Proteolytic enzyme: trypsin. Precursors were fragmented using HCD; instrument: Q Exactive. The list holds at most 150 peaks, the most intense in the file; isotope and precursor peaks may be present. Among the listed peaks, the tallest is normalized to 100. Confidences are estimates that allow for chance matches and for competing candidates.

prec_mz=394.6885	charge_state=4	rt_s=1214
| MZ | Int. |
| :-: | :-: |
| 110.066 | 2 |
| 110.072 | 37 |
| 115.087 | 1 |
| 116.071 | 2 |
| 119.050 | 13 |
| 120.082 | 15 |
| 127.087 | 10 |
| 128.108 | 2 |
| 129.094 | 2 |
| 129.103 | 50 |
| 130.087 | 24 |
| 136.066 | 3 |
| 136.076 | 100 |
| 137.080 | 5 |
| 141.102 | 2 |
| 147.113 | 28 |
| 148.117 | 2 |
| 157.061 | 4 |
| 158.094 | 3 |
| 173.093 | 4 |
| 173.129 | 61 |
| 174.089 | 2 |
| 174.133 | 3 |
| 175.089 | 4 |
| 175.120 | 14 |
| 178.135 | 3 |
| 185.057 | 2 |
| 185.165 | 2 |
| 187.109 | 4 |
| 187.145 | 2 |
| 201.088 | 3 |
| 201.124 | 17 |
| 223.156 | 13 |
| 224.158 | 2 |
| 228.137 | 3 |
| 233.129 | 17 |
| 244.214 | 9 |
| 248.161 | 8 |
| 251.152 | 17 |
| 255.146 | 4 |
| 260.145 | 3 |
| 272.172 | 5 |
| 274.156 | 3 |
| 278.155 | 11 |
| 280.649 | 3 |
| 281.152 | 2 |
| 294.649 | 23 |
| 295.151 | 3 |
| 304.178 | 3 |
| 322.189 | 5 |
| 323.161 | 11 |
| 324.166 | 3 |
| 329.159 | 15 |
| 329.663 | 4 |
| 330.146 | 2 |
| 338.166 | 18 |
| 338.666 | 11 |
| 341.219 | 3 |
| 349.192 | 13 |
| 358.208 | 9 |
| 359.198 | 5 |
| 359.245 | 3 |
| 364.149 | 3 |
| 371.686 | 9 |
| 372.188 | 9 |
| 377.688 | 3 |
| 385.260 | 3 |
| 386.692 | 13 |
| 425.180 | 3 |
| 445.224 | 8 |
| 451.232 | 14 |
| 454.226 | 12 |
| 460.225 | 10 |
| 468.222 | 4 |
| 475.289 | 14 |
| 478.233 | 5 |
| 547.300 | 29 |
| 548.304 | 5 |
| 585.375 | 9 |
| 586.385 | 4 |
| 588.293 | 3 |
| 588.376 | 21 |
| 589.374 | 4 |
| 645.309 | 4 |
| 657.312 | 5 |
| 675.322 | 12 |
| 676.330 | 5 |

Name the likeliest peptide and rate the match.
1. HLAEHSPYYEAMK (99%)

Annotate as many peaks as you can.
imm(H) = 110.07 | y1-H2O+ = 129.10 | y1-NH3+ = 130.09 | imm(Y) = 136.08 | imm(Y) 13C = 137.08 | y1+ = 147.11 | y1+ 13C = 148.12 | int(AE-CO) = 173.09 | int(AE) = 201.09 | a2+ = 223.16 | a2+ 13C = 224.16 | b2+ = 251.15 | y2-H2O+ = 260.15 | y2+ = 278.16 | b5++ = 294.65 | b5++ 13C = 295.15 | b3-H2O+ = 304.18 | b3+ = 322.19 | b6-H2O++ = 329.16 | b6-H2O++ 13C = 329.66 | b6++ = 338.17 | b6++ 13C = 338.67 | y3+ = 349.19 | int(YEA) = 364.15 | b7-H2O++ = 377.69 | b7++ = 386.69 | int(AEHS) = 425.18 | b4+ = 451.23 | y4-H2O+ = 460.23 | b8++ = 468.22 | y4+ = 478.23 | b5+ = 588.29 | b6-H2O+ = 657.31 | b6+ = 675.32 | b6+ 13C = 676.33

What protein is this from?
Heat shock protein 75 kDa, mitochondrial (TRAP1, Q12931), residues 506 to 518.

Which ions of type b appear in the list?
b2, b3, b4, b5, b6, b7 and b8.

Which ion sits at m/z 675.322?
The ion observed at m/z 675.322 is b6+. It represents the first 6 residues (HLAEHS), charge 1+.